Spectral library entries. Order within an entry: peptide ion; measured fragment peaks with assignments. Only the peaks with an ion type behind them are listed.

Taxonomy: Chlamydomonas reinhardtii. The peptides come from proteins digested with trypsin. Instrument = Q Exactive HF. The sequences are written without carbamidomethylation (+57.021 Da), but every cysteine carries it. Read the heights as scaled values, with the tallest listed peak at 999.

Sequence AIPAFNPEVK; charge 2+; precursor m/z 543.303
120.081 153 immonium F
129.102 286 y1-H2O
130.086 95 y1-NH3
147.113 183 y1
157.133 110 a2
246.182 68 y2
430.210 147 internal-PAFN
451.242 149 y8++
472.275 401 y4
733.388 662 y6
804.426 999 y7
901.470 407 y8
Certainty: 99%

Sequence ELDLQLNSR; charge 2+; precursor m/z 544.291
175.119 38 y1
215.139 66 a2
243.134 42 b2
359.169 18 y3-NH3
376.194 39 y3
489.277 115 y4
617.333 24 y5
827.432 70 y7-H2O
845.448 999 y7
Certainty: 99%

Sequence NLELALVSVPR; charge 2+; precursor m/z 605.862
175.119 24 y1
197.128 10 internal-VP
200.139 115 a2
228.134 109 b2
243.134 15 internal-LE
255.145 40 y2-NH3
272.170 46 y2
357.175 96 b3
371.237 34 y3
458.271 68 y4
557.340 229 y5
670.422 303 y6
741.457 480 y7
854.542 727 y8
983.583 999 y9
Certainty: 99%